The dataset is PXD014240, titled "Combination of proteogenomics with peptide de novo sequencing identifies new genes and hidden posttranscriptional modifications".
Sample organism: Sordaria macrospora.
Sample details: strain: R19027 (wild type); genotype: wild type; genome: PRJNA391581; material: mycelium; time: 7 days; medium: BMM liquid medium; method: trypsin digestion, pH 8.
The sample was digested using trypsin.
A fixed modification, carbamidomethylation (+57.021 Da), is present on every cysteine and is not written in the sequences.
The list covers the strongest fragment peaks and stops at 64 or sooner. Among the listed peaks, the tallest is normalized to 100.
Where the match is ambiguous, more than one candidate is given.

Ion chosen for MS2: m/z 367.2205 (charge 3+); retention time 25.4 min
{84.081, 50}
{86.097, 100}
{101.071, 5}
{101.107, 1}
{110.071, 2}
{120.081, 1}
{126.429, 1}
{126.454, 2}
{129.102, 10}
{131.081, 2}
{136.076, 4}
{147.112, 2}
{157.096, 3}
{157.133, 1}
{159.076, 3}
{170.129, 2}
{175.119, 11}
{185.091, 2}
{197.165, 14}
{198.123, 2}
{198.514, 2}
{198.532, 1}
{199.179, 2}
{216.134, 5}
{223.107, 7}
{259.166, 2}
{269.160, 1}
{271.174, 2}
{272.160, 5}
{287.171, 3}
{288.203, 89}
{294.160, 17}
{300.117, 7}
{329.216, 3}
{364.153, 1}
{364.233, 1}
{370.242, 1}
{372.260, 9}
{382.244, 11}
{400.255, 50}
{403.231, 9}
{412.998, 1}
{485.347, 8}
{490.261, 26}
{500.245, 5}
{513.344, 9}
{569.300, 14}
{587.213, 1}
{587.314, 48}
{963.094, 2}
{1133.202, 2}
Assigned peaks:
175.119 y1+ +R
288.203 y2+ +I
403.231 y3+ +D
490.261 y4+ +S
587.314 y5+ +P
294.160 y5++
216.134 b2+ +KS
287.171 b3+ +A
400.255 b4+ +L
513.344 b5+ +I
271.174 y2-NH3+
569.300 y5-H2O+
198.123 b2-H2O+
269.160 b3-H2O+
382.244 b4-H2O+
101.107 a1+
372.260 a4+
485.347 a5+
131.081 int. SA-CO
157.096 int. PS-CO
159.076 int. SA
185.091 int. PS
272.160 int. SAL
300.117 int. PSD
84.081 imm. K-NH3
86.097 imm. L/I
Potential peptides:
#1 KSALIPSDIR, probability 99%
PTMs: none
Formula: C48H86N14O15
Precursor error: -0.0 ppm
Matched intensity: 87%
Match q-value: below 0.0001
Source protein: Protein transport protein SEC24 (SMACR_03493, A0A8S8ZGI0)
Residues: 756-765
Organism: Sordaria macrospora
Residues whose order the peaks leave open: K1-S2